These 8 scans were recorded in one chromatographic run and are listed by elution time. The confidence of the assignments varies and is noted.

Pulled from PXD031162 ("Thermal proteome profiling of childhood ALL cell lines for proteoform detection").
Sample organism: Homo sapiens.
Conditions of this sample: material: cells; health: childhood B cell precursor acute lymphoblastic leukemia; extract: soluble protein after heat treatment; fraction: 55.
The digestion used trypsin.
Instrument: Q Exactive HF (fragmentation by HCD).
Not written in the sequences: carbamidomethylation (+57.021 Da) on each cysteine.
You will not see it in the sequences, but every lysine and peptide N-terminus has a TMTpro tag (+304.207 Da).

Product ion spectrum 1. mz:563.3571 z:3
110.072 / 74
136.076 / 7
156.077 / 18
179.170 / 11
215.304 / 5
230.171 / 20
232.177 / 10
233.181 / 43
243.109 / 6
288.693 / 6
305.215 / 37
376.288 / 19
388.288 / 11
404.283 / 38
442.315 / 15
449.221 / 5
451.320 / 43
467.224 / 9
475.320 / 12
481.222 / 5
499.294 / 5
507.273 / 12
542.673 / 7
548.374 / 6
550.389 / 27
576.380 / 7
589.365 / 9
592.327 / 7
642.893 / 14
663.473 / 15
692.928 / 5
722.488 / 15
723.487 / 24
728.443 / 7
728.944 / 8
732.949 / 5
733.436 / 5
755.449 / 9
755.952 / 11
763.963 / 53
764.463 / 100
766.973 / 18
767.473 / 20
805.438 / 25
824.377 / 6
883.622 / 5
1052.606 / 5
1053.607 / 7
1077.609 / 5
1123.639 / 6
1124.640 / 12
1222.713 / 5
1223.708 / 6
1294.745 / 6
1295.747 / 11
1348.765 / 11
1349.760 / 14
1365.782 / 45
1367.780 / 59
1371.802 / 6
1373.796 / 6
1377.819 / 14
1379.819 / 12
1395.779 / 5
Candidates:
#1 VANTDKK (95%)
Species: Homo sapiens
Precursor neutral mass: 1687.049 Da
Annotated peaks:
110.072 / 74 = unknown
136.076 / 7 = unknown
156.077 / 18 = unknown
179.170 / 11 = unknown
215.304 / 5 = unknown
230.171 / 20 = unknown
232.177 / 10 = unknown
233.181 / 43 = unknown
243.109 / 6 = unknown
288.693 / 6 = unknown
305.215 / 37 = cleaved tag
376.288 / 19 = a1
388.288 / 11 = unknown
404.283 / 38 = b1
442.315 / 15 = y2^2
449.221 / 5 = unknown
451.320 / 43 = y1
467.224 / 9 = unknown
475.320 / 12 = b2
481.222 / 5 = unknown
499.294 / 5 = unknown
507.273 / 12 = unknown
542.673 / 7 = unknown
548.374 / 6 = unknown
550.389 / 27 = unknown
576.380 / 7 = unknown
589.365 / 9 = b3
592.327 / 7 = unknown
642.893 / 14 = y6^2
663.473 / 15 = unknown
692.928 / 5 = unknown
722.488 / 15 = unknown
723.487 / 24 = unknown
728.443 / 7 = unknown
728.944 / 8 = unknown
732.949 / 5 = unknown
733.436 / 5 = unknown
755.449 / 9 = unknown
755.952 / 11 = unknown
763.963 / 53 = unknown
764.463 / 100 = unknown
766.973 / 18 = unknown
767.473 / 20 = unknown
805.438 / 25 = b5
824.377 / 6 = unknown
883.622 / 5 = y2
1052.606 / 5 = unknown
1053.607 / 7 = unknown
1077.609 / 5 = unknown
1123.639 / 6 = unknown
1124.640 / 12 = unknown
1222.713 / 5 = unknown
1223.708 / 6 = unknown
1294.745 / 6 = unknown
1295.747 / 11 = unknown
1348.765 / 11 = unknown
1349.760 / 14 = unknown
1365.782 / 45 = unknown
1367.780 / 59 = unknown
1371.802 / 6 = unknown
1373.796 / 6 = unknown
1377.819 / 14 = unknown
1379.819 / 12 = unknown
1395.779 / 5 = unknown

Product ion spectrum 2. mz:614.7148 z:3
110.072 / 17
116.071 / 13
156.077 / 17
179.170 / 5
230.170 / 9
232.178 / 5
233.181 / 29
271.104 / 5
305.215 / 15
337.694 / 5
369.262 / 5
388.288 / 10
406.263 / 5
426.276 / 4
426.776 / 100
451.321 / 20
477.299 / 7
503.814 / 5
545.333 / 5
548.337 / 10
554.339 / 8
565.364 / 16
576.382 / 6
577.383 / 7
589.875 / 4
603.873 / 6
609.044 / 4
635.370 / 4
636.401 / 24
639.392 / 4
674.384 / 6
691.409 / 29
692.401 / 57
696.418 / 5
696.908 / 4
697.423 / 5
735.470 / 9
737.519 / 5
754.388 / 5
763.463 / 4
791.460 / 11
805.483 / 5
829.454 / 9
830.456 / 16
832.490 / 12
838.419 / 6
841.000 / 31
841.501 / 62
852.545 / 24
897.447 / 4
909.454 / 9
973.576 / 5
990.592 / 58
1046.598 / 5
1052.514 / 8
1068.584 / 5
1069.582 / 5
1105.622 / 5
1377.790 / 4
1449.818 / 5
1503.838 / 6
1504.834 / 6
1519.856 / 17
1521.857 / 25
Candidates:
#1 KDPGTVANK (99%)
Species: Homo sapiens
Precursor neutral mass: 1841.123 Da
Annotated peaks:
110.072 / 17 = unknown
116.071 / 13 = unknown
156.077 / 17 = unknown
179.170 / 5 = unknown
230.170 / 9 = unknown
232.178 / 5 = unknown
233.181 / 29 = unknown
271.104 / 5 = unknown
305.215 / 15 = cleaved tag
337.694 / 5 = unknown
369.262 / 5 = b1^2
388.288 / 10 = unknown
406.263 / 5 = unknown
426.276 / 4 = unknown
426.776 / 100 = b2^2
451.321 / 20 = y1
477.299 / 7 = unknown
503.814 / 5 = b4^2
545.333 / 5 = b5-H2O^2
548.337 / 10 = y2-NH3
554.339 / 8 = b5^2
565.364 / 16 = y2
576.382 / 6 = unknown
577.383 / 7 = unknown
589.875 / 4 = unknown
603.873 / 6 = b6^2
609.044 / 4 = prec-NH3^3
635.370 / 4 = unknown
636.401 / 24 = y3
639.392 / 4 = b7^2
674.384 / 6 = unknown
691.409 / 29 = unknown
692.401 / 57 = unknown
696.418 / 5 = b8^2
696.908 / 4 = unknown
697.423 / 5 = unknown
735.470 / 9 = y4
737.519 / 5 = b1
754.388 / 5 = unknown
763.463 / 4 = unknown
791.460 / 11 = unknown
805.483 / 5 = unknown
829.454 / 9 = unknown
830.456 / 16 = unknown
832.490 / 12 = unknown
838.419 / 6 = unknown
841.000 / 31 = unknown
841.501 / 62 = unknown
852.545 / 24 = b2
897.447 / 4 = unknown
909.454 / 9 = unknown
973.576 / 5 = unknown
990.592 / 58 = y7
1046.598 / 5 = unknown
1052.514 / 8 = unknown
1068.584 / 5 = unknown
1069.582 / 5 = unknown
1105.622 / 5 = y8
1377.790 / 4 = unknown
1449.818 / 5 = unknown
1503.838 / 6 = unknown
1504.834 / 6 = unknown
1519.856 / 17 = unknown
1521.857 / 25 = unknown

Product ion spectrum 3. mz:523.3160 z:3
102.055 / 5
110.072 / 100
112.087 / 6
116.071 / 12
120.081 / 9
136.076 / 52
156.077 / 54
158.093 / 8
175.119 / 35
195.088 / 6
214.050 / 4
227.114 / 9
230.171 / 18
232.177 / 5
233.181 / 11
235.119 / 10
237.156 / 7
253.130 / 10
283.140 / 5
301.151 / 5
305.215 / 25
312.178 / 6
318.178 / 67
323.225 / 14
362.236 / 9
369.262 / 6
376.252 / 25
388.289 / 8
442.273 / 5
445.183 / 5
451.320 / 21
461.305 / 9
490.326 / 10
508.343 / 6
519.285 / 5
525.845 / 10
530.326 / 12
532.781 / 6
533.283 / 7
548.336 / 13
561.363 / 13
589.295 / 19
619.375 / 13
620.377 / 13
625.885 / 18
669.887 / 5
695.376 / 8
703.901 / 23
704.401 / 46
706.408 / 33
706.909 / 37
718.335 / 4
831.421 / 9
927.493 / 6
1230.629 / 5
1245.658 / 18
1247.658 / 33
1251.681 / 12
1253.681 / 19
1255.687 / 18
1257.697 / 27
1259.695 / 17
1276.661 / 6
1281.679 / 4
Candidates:
#1 KLEAAEE(+14.02)R (90%)
Precursor neutral mass: 1566.926 Da
Annotated peaks:
102.055 / 5 = imm. E
110.072 / 100 = unknown
112.087 / 6 = imm. R-NH3
116.071 / 12 = unknown
120.081 / 9 = unknown
136.076 / 52 = unknown
156.077 / 54 = unknown
158.093 / 8 = y1-NH3
175.119 / 35 = y1
195.088 / 6 = unknown
214.050 / 4 = unknown
227.114 / 9 = unknown
230.171 / 18 = unknown
232.177 / 5 = unknown
233.181 / 11 = unknown
235.119 / 10 = unknown
237.156 / 7 = unknown
253.130 / 10 = unknown
283.140 / 5 = unknown
301.151 / 5 = y2-NH3
305.215 / 25 = cleaved tag
312.178 / 6 = unknown
318.178 / 67 = y2
323.225 / 14 = unknown
362.236 / 9 = unknown
369.262 / 6 = b1^2
376.252 / 25 = unknown
388.289 / 8 = unknown
442.273 / 5 = unknown
445.183 / 5 = unknown
451.320 / 21 = unknown
461.305 / 9 = unknown
490.326 / 10 = b3^2
508.343 / 6 = unknown
519.285 / 5 = unknown
525.845 / 10 = b4^2
530.326 / 12 = unknown
532.781 / 6 = unknown
533.283 / 7 = unknown
548.336 / 13 = unknown
561.363 / 13 = b5^2
589.295 / 19 = y5
619.375 / 13 = unknown
620.377 / 13 = unknown
625.885 / 18 = b6^2
669.887 / 5 = unknown
695.376 / 8 = unknown
703.901 / 23 = unknown
704.401 / 46 = unknown
706.408 / 33 = unknown
706.909 / 37 = unknown
718.335 / 4 = y6
831.421 / 9 = y7
927.493 / 6 = unknown
1230.629 / 5 = unknown
1245.658 / 18 = unknown
1247.658 / 33 = unknown
1251.681 / 12 = unknown
1253.681 / 19 = unknown
1255.687 / 18 = unknown
1257.697 / 27 = unknown
1259.695 / 17 = unknown
1276.661 / 6 = unknown
1281.679 / 4 = unknown

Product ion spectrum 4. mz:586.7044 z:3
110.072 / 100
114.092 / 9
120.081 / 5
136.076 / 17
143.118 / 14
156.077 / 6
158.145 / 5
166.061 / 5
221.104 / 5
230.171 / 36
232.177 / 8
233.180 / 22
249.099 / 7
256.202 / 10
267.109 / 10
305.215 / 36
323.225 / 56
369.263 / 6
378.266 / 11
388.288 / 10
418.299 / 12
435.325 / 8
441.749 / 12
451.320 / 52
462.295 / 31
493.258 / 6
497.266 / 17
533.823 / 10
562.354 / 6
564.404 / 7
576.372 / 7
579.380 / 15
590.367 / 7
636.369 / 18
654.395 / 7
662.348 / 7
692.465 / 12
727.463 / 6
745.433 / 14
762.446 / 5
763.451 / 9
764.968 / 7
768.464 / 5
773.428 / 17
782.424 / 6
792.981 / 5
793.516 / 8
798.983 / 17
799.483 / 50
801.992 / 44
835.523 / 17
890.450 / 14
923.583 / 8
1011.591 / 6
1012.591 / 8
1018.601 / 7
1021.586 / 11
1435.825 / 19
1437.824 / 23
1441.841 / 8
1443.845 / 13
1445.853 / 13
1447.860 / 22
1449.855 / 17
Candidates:
#1 KADE(+14.02)LQK (90%)
Species: Homo sapiens
Precursor neutral mass: 1757.091 Da
Annotated peaks:
110.072 / 100 = unknown
114.092 / 9 = unknown
120.081 / 5 = unknown
136.076 / 17 = unknown
143.118 / 14 = unknown
156.077 / 6 = unknown
158.145 / 5 = unknown
166.061 / 5 = unknown
221.104 / 5 = unknown
230.171 / 36 = unknown
232.177 / 8 = unknown
233.180 / 22 = unknown
249.099 / 7 = unknown
256.202 / 10 = unknown
267.109 / 10 = unknown
305.215 / 36 = cleaved tag
323.225 / 56 = unknown
369.263 / 6 = b1^2
378.266 / 11 = unknown
388.288 / 10 = unknown
418.299 / 12 = unknown
435.325 / 8 = unknown
441.749 / 12 = unknown
451.320 / 52 = y1
462.295 / 31 = b3^2
493.258 / 6 = unknown
497.266 / 17 = unknown
533.823 / 10 = b4^2
562.354 / 6 = y2-NH3
564.404 / 7 = unknown
576.372 / 7 = unknown
579.380 / 15 = y2
590.367 / 7 = b5^2
636.369 / 18 = unknown
654.395 / 7 = b6^2
662.348 / 7 = unknown
692.465 / 12 = y3
727.463 / 6 = unknown
745.433 / 14 = unknown
762.446 / 5 = unknown
763.451 / 9 = unknown
764.968 / 7 = unknown
768.464 / 5 = unknown
773.428 / 17 = unknown
782.424 / 6 = unknown
792.981 / 5 = unknown
793.516 / 8 = unknown
798.983 / 17 = unknown
799.483 / 50 = unknown
801.992 / 44 = unknown
835.523 / 17 = y4
890.450 / 14 = unknown
923.583 / 8 = b3
1011.591 / 6 = unknown
1012.591 / 8 = unknown
1018.601 / 7 = unknown
1021.586 / 11 = y6
1435.825 / 19 = unknown
1437.824 / 23 = unknown
1441.841 / 8 = unknown
1443.845 / 13 = unknown
1445.853 / 13 = unknown
1447.860 / 22 = unknown
1449.855 / 17 = unknown

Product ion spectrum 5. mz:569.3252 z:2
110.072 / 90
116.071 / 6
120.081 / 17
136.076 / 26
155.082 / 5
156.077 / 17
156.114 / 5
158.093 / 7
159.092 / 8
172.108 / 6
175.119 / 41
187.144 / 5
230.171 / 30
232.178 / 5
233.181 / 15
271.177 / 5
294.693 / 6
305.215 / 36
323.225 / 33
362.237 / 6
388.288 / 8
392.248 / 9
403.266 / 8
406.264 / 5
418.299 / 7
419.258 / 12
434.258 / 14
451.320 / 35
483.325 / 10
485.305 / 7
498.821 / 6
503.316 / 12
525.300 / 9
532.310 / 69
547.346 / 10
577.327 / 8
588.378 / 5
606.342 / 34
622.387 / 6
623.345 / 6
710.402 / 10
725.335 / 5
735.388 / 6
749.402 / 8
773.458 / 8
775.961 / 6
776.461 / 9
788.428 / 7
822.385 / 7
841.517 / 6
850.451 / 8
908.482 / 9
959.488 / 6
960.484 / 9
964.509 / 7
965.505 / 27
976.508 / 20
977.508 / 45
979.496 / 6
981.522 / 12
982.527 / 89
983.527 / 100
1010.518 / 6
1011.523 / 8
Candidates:
#1 SVDE(+14.02)TLR (75%)
Precursor neutral mass: 1136.636 Da
Annotated peaks:
110.072 / 90 = unknown
116.071 / 6 = unknown
120.081 / 17 = unknown
136.076 / 26 = unknown
155.082 / 5 = unknown
156.077 / 17 = unknown
156.114 / 5 = unknown
158.093 / 7 = y1-NH3
159.092 / 8 = unknown
172.108 / 6 = unknown
175.119 / 41 = y1
187.144 / 5 = unknown
230.171 / 30 = unknown
232.178 / 5 = unknown
233.181 / 15 = unknown
271.177 / 5 = y2-NH3
294.693 / 6 = unknown
305.215 / 36 = cleaved tag
323.225 / 33 = unknown
362.237 / 6 = unknown
388.288 / 8 = unknown
392.248 / 9 = b1
403.266 / 8 = unknown
406.264 / 5 = unknown
418.299 / 7 = unknown
419.258 / 12 = unknown
434.258 / 14 = unknown
451.320 / 35 = unknown
483.325 / 10 = unknown
485.305 / 7 = unknown
498.821 / 6 = unknown
503.316 / 12 = unknown
525.300 / 9 = unknown
532.310 / 69 = y4
547.346 / 10 = unknown
577.327 / 8 = unknown
588.378 / 5 = unknown
606.342 / 34 = b3
622.387 / 6 = unknown
623.345 / 6 = unknown
710.402 / 10 = unknown
725.335 / 5 = unknown
735.388 / 6 = unknown
749.402 / 8 = b4
773.458 / 8 = unknown
775.961 / 6 = unknown
776.461 / 9 = unknown
788.428 / 7 = unknown
822.385 / 7 = unknown
841.517 / 6 = unknown
850.451 / 8 = b5
908.482 / 9 = unknown
959.488 / 6 = unknown
960.484 / 9 = unknown
964.509 / 7 = unknown
965.505 / 27 = unknown
976.508 / 20 = unknown
977.508 / 45 = unknown
979.496 / 6 = unknown
981.522 / 12 = unknown
982.527 / 89 = unknown
983.527 / 100 = unknown
1010.518 / 6 = unknown
1011.523 / 8 = unknown

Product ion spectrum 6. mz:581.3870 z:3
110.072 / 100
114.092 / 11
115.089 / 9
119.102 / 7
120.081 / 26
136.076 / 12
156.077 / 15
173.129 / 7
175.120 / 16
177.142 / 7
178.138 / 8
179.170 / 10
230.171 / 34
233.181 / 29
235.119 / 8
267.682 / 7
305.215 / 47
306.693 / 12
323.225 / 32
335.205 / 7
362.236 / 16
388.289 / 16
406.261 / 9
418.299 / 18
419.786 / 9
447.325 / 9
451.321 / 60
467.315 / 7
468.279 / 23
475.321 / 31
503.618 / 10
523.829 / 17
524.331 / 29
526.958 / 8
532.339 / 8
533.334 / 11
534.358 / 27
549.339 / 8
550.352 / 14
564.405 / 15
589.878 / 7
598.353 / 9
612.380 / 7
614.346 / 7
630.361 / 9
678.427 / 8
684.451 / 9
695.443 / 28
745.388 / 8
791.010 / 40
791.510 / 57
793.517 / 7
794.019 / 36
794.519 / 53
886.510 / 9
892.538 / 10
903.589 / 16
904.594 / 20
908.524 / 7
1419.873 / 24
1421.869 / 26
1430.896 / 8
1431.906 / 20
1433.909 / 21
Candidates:
#1 TKPEILK isolated at M+1 (50%)
Precursor neutral mass: 1741.139 Da (M+1 peak)
Annotated peaks:
110.072 / 100 = unknown
114.092 / 11 = unknown
115.089 / 9 = unknown
119.102 / 7 = unknown
120.081 / 26 = unknown
136.076 / 12 = unknown
156.077 / 15 = unknown
173.129 / 7 = unknown
175.120 / 16 = unknown
177.142 / 7 = unknown
178.138 / 8 = unknown
179.170 / 10 = unknown
230.171 / 34 = unknown
233.181 / 29 = unknown
235.119 / 8 = unknown
267.682 / 7 = unknown
305.215 / 47 = cleaved tag
306.693 / 12 = unknown
323.225 / 32 = unknown
335.205 / 7 = unknown
362.236 / 16 = unknown
388.289 / 16 = unknown
406.261 / 9 = b1
418.299 / 18 = unknown
419.786 / 9 = b2^2
447.325 / 9 = unknown
451.321 / 60 = y1
467.315 / 7 = unknown
468.279 / 23 = unknown
475.321 / 31 = unknown
503.618 / 10 = unknown
523.829 / 17 = b4-H2O^2
524.331 / 29 = b4-H2O^2 iso1
526.958 / 8 = unknown
532.339 / 8 = unknown
533.334 / 11 = unknown
534.358 / 27 = unknown
549.339 / 8 = unknown
550.352 / 14 = unknown
564.405 / 15 = y2
589.878 / 7 = unknown
598.353 / 9 = unknown
612.380 / 7 = unknown
614.346 / 7 = unknown
630.361 / 9 = unknown
678.427 / 8 = unknown
684.451 / 9 = unknown
695.443 / 28 = unknown
745.388 / 8 = unknown
791.010 / 40 = unknown
791.510 / 57 = unknown
793.517 / 7 = unknown
794.019 / 36 = unknown
794.519 / 53 = unknown
886.510 / 9 = unknown
892.538 / 10 = unknown
903.589 / 16 = y5
904.594 / 20 = y5 iso1
908.524 / 7 = unknown
1419.873 / 24 = unknown
1421.869 / 26 = unknown
1430.896 / 8 = unknown
1431.906 / 20 = unknown
1433.909 / 21 = unknown

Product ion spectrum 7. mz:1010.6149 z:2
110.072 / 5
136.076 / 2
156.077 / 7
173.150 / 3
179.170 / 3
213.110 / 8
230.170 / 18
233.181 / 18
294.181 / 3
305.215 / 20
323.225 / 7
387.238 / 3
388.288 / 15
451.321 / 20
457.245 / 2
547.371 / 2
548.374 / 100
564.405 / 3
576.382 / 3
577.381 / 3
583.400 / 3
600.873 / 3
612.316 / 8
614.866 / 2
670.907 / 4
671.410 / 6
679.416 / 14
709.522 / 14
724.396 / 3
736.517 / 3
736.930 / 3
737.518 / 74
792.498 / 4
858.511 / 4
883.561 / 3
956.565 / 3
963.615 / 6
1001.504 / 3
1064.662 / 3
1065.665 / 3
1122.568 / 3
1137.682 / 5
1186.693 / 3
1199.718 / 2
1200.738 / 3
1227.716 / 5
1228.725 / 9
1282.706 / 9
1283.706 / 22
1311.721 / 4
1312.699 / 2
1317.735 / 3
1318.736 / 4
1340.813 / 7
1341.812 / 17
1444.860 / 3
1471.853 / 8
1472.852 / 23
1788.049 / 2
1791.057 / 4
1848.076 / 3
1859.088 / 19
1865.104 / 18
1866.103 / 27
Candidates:
#1 KPETYLMPK isolated at M+1 (99%)
Precursor neutral mass: 2019.215 Da (M+1 peak)
Annotated peaks:
110.072 / 5 = unknown
136.076 / 2 = imm. Y
156.077 / 7 = unknown
173.150 / 3 = unknown
179.170 / 3 = unknown
213.110 / 8 = unknown
230.170 / 18 = unknown
233.181 / 18 = unknown
294.181 / 3 = unknown
305.215 / 20 = cleaved tag
323.225 / 7 = unknown
387.238 / 3 = unknown
388.288 / 15 = unknown
451.321 / 20 = y1
457.245 / 2 = unknown
547.371 / 2 = unknown
548.374 / 100 = y2
564.405 / 3 = unknown
576.382 / 3 = unknown
577.381 / 3 = unknown
583.400 / 3 = unknown
600.873 / 3 = unknown
612.316 / 8 = unknown
614.866 / 2 = unknown
670.907 / 4 = b6^2
671.410 / 6 = b6^2 iso1
679.416 / 14 = y3
709.522 / 14 = a1
724.396 / 3 = unknown
736.517 / 3 = unknown
736.930 / 3 = unknown
737.518 / 74 = b1
792.498 / 4 = y4
858.511 / 4 = unknown
883.561 / 3 = unknown
956.565 / 3 = unknown
963.615 / 6 = b3
1001.504 / 3 = unknown
1064.662 / 3 = b4
1065.665 / 3 = b4 iso1
1122.568 / 3 = unknown
1137.682 / 5 = unknown
1186.693 / 3 = unknown
1199.718 / 2 = unknown
1200.738 / 3 = unknown
1227.716 / 5 = b5
1228.725 / 9 = b5 iso1
1282.706 / 9 = y8
1283.706 / 22 = y8 iso1
1311.721 / 4 = unknown
1312.699 / 2 = unknown
1317.735 / 3 = unknown
1318.736 / 4 = unknown
1340.813 / 7 = b6
1341.812 / 17 = b6 iso1
1444.860 / 3 = unknown
1471.853 / 8 = b7
1472.852 / 23 = b7 iso1
1788.049 / 2 = unknown
1791.057 / 4 = unknown
1848.076 / 3 = unknown
1859.088 / 19 = unknown
1865.104 / 18 = unknown
1866.103 / 27 = unknown

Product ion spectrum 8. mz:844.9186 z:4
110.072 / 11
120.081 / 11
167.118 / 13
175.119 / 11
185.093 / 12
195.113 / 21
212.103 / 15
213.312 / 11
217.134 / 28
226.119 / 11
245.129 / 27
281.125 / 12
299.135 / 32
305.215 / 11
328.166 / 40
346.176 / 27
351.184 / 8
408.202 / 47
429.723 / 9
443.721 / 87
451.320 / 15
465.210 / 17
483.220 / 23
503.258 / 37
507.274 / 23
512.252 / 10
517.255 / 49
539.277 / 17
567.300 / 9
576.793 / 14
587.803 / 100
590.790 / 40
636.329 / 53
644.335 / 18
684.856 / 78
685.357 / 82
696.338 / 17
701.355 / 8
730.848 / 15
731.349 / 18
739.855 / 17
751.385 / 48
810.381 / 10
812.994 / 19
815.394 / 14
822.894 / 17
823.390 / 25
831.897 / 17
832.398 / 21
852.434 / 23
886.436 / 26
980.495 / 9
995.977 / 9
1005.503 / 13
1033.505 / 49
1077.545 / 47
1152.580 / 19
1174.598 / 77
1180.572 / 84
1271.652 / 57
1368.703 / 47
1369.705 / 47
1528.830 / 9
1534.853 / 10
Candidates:
#1 SDHGNAFFPNSPSPFTPPPPQTPSPHGTR isolated at M+1 (99%)
Species: Homo sapiens
Precursor neutral mass: 3375.645 Da (M+1 peak)
Annotated peaks:
110.072 / 11 = imm. H
120.081 / 11 = imm. F
167.118 / 13 = internal-PP-CO
175.119 / 11 = y1
185.093 / 12 = internal-SP
195.113 / 21 = internal-PP
212.103 / 15 = internal-PN
213.312 / 11 = unknown
217.134 / 28 = internal-FP-CO
226.119 / 11 = internal-PQ
245.129 / 27 = internal-FP
281.125 / 12 = internal-PNS-H2O
299.135 / 32 = internal-PNS
305.215 / 11 = cleaved tag
328.166 / 40 = internal-PFT-H2O
346.176 / 27 = internal-PFT
351.184 / 8 = b4^2
408.202 / 47 = b5^2
429.723 / 9 = unknown
443.721 / 87 = b6^2
451.320 / 15 = unknown
465.210 / 17 = unknown
483.220 / 23 = internal-PNSPS
503.258 / 37 = unknown
507.274 / 23 = b2
512.252 / 10 = unknown
517.255 / 49 = b7^2
539.277 / 17 = y10^2
567.300 / 9 = y5
576.793 / 14 = unknown
587.803 / 100 = y11^2
590.790 / 40 = b8^2
636.329 / 53 = y12^2
644.335 / 18 = b3
684.856 / 78 = y13^2
685.357 / 82 = y13^2 iso1
696.338 / 17 = b10^2
701.355 / 8 = b4
730.848 / 15 = b11-H2O^2
731.349 / 18 = b11-H2O^2 iso1
739.855 / 17 = b11^2
751.385 / 48 = y7
810.381 / 10 = unknown
812.994 / 19 = unknown
815.394 / 14 = b5
822.894 / 17 = b13-H2O^2
823.390 / 25 = b13-NH3^2
831.897 / 17 = b13^2
832.398 / 21 = b13^2 iso1
852.434 / 23 = y8
886.436 / 26 = b6
980.495 / 9 = y9
995.977 / 9 = b16-NH3^2
1005.503 / 13 = a7
1033.505 / 49 = b7
1077.545 / 47 = y10
1152.580 / 19 = a8
1174.598 / 77 = y11
1180.572 / 84 = b8
1271.652 / 57 = y12
1368.703 / 47 = y13
1369.705 / 47 = y13 iso1
1528.830 / 9 = unknown
1534.853 / 10 = unknown